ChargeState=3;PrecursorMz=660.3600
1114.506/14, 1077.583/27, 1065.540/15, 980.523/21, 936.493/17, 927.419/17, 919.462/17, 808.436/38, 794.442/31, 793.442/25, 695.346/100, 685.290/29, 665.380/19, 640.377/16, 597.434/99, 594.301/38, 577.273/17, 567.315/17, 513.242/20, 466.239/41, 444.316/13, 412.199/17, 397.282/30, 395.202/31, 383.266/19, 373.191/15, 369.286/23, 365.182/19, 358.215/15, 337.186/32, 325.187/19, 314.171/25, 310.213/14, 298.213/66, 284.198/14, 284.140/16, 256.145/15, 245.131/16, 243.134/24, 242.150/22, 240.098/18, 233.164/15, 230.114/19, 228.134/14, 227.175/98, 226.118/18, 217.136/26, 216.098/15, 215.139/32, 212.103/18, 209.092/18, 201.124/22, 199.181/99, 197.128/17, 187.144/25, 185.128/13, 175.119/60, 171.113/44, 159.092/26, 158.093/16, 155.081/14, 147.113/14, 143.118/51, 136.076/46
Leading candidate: LLMLQTTIEQLTQAGYR
P(correct): 0.99
Close rivals: -
Mods: none
Elemental formula: C87H147N23O27S
Monoisotopic mass: 1978.0557 Da
Precursor mass error: +1.2 ppm
Intensity explained: 37%
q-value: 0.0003
Residues whose order the peaks leave open: L4-I8, G15-Y16
Peak assignments: 136.076 is Imm-Y; 158.093 is y1-NH3; 175.119 is y1; 199.181 is a2; 227.175 is b2; 358.215 is b3; 373.191 is internal MLQ; 395.202 is y3; 466.239 is y4; 577.273 is y5-NH3; 594.301 is y5; 695.346 is y6; 808.436 is y7; 919.462 is y8-NH3; 936.493 is y8; 1065.540 is y9

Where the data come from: The proteins had been digested by trypsin. Instrument used: Q Exactive. Fragmentation used: HCD.